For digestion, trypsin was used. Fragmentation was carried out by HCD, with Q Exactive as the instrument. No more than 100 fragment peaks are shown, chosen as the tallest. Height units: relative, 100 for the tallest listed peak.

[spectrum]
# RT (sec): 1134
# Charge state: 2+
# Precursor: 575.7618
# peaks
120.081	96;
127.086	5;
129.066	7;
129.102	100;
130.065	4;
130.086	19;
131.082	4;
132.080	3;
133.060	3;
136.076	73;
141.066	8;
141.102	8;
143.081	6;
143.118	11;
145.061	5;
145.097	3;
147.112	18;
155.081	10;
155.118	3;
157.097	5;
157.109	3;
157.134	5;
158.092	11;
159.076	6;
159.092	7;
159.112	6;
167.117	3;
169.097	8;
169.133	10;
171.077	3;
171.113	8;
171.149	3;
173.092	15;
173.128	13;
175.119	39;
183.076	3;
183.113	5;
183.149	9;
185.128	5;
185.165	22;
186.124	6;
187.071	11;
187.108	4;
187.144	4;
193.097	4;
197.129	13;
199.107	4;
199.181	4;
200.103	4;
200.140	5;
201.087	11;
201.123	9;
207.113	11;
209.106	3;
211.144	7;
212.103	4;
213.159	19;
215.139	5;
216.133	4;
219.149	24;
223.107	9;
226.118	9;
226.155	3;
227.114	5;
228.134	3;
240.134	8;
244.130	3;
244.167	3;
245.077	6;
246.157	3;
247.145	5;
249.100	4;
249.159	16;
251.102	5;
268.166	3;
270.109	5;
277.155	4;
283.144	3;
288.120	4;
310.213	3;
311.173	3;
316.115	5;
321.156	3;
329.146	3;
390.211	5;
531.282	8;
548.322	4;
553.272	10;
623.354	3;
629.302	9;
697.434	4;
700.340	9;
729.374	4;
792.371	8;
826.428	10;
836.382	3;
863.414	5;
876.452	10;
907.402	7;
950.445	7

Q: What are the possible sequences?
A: AESYFYGTGR
Est. probability: 99%
Not ruled out: none

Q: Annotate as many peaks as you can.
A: 120.08: F immonium, 136.08: Y immonium, 157.11: y1-H2O, 158.09: y1-NH3, 173.09: a2, 175.12: y1, 183.08: b2-H2O, 201.09: b2, 270.11: b3-H2O, 288.12: b3, 390.21: y4, 553.27: y5, 700.34: y6, 863.41: y7, 950.45: y8

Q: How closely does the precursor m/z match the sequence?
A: The theoretical value, m/z 575.7618, yields a relative error of 0.0 ppm.

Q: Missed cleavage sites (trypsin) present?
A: No site was missed.

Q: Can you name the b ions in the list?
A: b2 and b3.

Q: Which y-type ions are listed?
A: y1, y4, y5, y6, y7 and y8.